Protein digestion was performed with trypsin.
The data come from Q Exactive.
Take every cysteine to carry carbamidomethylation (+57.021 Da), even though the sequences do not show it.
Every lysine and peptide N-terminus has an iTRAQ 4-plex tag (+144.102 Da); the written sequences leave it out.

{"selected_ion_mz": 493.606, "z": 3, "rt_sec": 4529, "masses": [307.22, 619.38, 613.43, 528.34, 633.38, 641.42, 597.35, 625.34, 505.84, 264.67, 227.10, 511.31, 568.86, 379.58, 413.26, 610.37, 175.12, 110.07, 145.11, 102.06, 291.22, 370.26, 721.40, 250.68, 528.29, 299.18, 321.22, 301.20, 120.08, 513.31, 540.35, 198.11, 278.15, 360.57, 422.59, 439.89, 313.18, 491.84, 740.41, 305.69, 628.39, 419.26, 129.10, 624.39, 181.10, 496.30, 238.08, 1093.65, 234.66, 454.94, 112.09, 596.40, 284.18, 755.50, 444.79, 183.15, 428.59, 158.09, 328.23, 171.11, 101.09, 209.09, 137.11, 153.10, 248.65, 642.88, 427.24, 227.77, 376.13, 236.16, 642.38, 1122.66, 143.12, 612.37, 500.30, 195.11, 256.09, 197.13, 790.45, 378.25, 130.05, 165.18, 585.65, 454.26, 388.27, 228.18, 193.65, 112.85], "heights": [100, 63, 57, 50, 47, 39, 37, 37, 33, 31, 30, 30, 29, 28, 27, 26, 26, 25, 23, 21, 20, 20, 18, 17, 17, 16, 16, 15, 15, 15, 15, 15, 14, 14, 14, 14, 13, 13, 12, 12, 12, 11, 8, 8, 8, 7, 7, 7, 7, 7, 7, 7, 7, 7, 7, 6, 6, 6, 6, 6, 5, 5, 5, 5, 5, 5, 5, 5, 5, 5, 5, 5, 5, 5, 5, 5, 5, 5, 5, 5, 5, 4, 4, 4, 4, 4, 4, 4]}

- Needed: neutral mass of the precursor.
  Subtract 1.00728 from the m/z and multiply the result by 3: 1477.796 Da.

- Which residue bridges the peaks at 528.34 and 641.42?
  Between the peaks lies a gap of 113.08, matching leucine or isoleucine (L/I), for which the residue mass is 113.08.

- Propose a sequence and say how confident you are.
  RLGGLPKS(+79.97)GEP
Reliability: firm

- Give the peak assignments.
  102.06 E immonium | 112.09 R-NH3 immonium | 145.11 cleaved tag | 227.10 y2-H2O | 236.16 b3++ | 264.67 b4++ | 321.22 b5++ | 505.84 b7++ | 511.31 b4-NH3 | 528.34 b4 | 540.35 b8-H3PO4++ | 568.86 b9-H3PO4++ | 613.43 a5 | 624.39 b5-NH3 | 633.38 b10-H3PO4++ | 641.42 b5 | 740.41 y6-H3PO4

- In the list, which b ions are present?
  b3, b4, b5 and b7.

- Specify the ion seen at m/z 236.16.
  The peak at m/z 236.16 belongs to b3++, i.e. the first 3 residues (RLG), charge 2+.

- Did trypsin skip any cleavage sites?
  After R1 and K7; 2 in total.

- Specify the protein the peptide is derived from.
  PHD finger protein 23 (Phf23, Q8BSN5), residues 391 to 401.